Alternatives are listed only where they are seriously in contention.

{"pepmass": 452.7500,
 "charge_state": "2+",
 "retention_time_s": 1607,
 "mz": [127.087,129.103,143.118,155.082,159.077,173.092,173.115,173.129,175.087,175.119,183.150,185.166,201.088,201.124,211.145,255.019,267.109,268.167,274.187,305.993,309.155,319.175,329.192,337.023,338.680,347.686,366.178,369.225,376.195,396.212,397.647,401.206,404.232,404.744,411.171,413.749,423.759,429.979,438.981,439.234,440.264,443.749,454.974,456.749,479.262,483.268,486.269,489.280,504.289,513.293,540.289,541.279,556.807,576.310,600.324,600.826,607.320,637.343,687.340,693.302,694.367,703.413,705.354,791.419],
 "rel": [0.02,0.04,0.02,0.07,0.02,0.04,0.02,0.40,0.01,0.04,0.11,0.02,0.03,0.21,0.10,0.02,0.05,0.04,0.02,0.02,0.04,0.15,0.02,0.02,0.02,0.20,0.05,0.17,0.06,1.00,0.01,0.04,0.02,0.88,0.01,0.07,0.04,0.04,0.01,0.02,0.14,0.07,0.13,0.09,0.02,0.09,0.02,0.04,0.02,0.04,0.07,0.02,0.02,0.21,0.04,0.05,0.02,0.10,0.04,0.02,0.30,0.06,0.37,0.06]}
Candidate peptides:
- LPGPGPGPGR	0.90
Mods: none | Chemical formula: C40H65N13O11 | Mass error: -8.0 ppm | Bond coverage: 7 of 9 | Protein match: DNA-binding protein RFX5 (RFX5, P48382) | Protein's organism: Homo sapiens | Neutral mass: 903.485 Da
Identified fragments: 127.09 = internal-PG-CO, 155.08 = internal-PG, 175.12 = y1, 183.15 = a2, 211.15 = b2, 268.17 = b3, 309.16 = internal-PGPG, 319.18 = y7++, 329.19 = y3, 347.69 = y8++, 396.21 = y9++, 404.23 = b5-H2O, 443.75 = p-H2O++, 483.27 = y5, 540.29 = y6, 576.31 = b7, 637.34 = y7, 694.37 = y8, 791.42 = y9

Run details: Taxonomy: Homo sapiens. The fragments were produced by HCD.